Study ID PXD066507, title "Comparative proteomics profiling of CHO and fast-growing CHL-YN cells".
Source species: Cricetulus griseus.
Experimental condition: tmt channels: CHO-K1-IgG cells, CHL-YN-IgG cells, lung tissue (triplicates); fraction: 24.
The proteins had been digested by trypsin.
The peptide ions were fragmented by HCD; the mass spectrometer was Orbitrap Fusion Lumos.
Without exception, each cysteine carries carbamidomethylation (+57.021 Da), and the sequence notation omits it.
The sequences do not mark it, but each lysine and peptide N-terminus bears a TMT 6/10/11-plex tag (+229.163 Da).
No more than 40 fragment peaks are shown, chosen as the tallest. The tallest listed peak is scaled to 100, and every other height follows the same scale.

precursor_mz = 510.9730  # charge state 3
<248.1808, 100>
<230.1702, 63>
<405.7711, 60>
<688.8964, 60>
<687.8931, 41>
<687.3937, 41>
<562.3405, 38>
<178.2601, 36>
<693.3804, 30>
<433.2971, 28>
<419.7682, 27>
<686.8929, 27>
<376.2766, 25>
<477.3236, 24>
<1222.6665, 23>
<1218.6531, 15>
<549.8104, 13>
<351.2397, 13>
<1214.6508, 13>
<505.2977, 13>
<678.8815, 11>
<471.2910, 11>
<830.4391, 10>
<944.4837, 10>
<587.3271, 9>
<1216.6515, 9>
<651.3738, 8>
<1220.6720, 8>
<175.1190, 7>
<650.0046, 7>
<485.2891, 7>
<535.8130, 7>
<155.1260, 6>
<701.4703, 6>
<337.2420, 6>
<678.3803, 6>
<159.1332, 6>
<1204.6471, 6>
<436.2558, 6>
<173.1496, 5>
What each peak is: y1 376.2766, y2 433.2971, y3 562.3405, y4 693.3804, y5 830.4391, y6 944.4837, b2 701.4703, b2++ 351.2397, b3++ 419.7682, b4++ 485.2891, b5++ 549.8104, precursor-NH3+++ 505.2977, intact tag 230.1702
Best match: KNHMEGK (prob. 0.99)
Modified residues: only the fixed ones
Elemental formula: C58[13C]12H118N15[15N]3O17S
Calculated monoisotopic mass: 1529.8957 Da
Order not fixed by the main ion series: none